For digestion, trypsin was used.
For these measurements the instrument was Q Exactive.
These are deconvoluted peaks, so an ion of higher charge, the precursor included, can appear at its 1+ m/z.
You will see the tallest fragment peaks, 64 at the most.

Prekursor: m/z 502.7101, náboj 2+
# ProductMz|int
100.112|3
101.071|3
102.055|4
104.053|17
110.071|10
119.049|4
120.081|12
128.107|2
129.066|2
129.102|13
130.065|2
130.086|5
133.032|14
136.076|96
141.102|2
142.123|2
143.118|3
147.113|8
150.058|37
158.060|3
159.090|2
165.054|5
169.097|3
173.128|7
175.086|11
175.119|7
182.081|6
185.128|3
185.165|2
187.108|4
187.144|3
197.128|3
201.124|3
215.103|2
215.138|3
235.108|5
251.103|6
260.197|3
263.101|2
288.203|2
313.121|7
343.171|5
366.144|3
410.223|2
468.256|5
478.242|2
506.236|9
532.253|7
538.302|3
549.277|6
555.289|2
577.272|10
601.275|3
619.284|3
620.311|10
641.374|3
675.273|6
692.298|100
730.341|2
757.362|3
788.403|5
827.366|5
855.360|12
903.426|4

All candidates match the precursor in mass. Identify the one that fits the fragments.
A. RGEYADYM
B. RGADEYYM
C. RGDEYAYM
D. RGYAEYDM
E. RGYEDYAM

A
Matching b and y ions: 7 for A, 4 for B, 4 for C, 3 for D and 3 for E.

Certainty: high, 98%
Explained peaks:
102.055	imm E
104.053	imm M
136.076	imm Y
150.058	y1
235.108	int YA
313.121	y2
343.171	b3
478.242	a4
506.236	b4
549.277	a5
577.272	b5
675.273	b6-NH3
692.298	b6
827.366	a7
855.360	b7